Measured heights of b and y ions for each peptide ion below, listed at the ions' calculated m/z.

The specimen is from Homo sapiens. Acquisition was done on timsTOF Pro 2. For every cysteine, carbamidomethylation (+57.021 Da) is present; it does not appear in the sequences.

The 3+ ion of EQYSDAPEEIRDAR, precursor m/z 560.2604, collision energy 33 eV
246.16 51 y2
361.18 50 y3
493.26 42 y8^2
517.28 46 y4
528.78 46 y9^2
586.29 100 y10^2
623.23 34 b5
629.80 70 y11^2
630.37 33 y5
711.34 32 y12^2
1258.60 28 y11

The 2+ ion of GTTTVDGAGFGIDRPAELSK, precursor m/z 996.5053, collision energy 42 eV
347.23 100 y3
644.36 75 y6
800.46 33 y7
1085.59 75 y10
1360.72 18 y13
1532.77 38 y15

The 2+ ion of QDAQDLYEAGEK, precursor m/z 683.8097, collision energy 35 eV
315.13 49 b3
333.18 77 y3
404.21 79 y4
533.26 100 y5
558.22 45 b5
671.30 35 b6
696.32 43 y6
809.40 48 y7
834.36 49 b7
924.43 50 y8
963.41 48 b8
1034.44 23 b9
1052.49 40 y9
1123.53 20 y10

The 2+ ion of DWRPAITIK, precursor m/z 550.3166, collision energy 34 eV
260.20 9 y2
302.11 15 b2
361.24 14 y3
458.21 50 b3
474.33 11 y4
545.37 8 y5
555.27 7 b4
626.30 19 b5
642.42 10 y6
739.39 69 b6
798.52 2 y7
840.44 100 b7
953.52 7 b8

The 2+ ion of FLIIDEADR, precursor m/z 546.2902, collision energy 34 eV
261.16 39 b2
361.18 38 y3
490.23 33 y4
605.25 82 y5
718.34 100 y6
831.42 100 y7
944.50 39 y8

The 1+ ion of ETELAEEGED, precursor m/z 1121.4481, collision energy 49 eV
360.14 27 b3
449.15 42 y4
473.22 54 b4
544.26 38 b5
578.19 71 y5
649.23 28 y6
673.30 45 b6
762.32 80 y7
802.35 100 b7
859.37 20 b8
891.36 35 y8
988.41 46 b9

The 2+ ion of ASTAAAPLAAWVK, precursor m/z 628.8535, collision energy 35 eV
246.18 100 y2
331.16 46 b4
503.30 50 y4
574.33 17 y5
687.42 49 y6
784.47 82 y7
855.51 33 y8
926.55 23 y9
997.58 17 y10

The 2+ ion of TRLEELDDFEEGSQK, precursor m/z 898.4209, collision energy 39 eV
371.24 94 b3
500.28 100 b4
548.27 19 y5
824.38 76 y7
857.44 64 b7
939.41 67 y8
972.46 69 b8
1248.57 35 b10
1377.62 34 b11

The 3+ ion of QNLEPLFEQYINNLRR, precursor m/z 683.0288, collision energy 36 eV
243.11 40 b2
356.19 32 b3
393.24 47 y6^2
485.24 56 b4
538.80 41 y8^2
558.35 44 y4
603.32 31 y9^2
672.39 38 y5
676.86 41 y10^2
733.40 45 y11^2
781.93 100 y12^2
785.47 30 y6
846.45 36 y13^2
902.99 39 y14^2
948.54 36 y7
960.01 30 y15^2
1076.60 5 y8
1205.64 23 y9